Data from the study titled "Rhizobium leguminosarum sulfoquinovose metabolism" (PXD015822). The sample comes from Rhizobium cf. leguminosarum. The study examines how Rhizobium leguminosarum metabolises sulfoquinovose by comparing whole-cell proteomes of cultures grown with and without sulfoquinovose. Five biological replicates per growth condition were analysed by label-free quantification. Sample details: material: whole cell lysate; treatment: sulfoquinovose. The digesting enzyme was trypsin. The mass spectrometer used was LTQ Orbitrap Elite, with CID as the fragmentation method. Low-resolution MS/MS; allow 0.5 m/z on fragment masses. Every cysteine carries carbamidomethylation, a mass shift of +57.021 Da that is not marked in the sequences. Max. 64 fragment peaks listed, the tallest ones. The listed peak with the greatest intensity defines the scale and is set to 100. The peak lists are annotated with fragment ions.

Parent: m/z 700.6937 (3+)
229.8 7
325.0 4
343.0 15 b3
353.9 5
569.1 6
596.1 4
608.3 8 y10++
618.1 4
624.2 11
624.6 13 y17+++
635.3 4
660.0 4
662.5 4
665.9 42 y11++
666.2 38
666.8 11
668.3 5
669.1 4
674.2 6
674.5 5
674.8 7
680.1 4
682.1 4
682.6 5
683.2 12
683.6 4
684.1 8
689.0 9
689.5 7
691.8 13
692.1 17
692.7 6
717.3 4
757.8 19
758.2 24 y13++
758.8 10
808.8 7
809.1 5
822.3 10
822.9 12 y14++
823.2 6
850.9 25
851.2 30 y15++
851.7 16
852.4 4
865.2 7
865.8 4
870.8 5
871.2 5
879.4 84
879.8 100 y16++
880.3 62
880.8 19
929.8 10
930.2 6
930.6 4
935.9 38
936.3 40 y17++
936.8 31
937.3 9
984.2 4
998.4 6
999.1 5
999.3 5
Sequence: NDLGGELAN[+0.9840]GYYVKPTIFK
Conf.: fairly high, 85%
Runners-up: other - very low, 15%
Modified residues: deamidation on N9; Monoisotopic mass: 2099.0575 Da; Order not fixed by the main ion series: N1-D2, L7-A8, G10-K19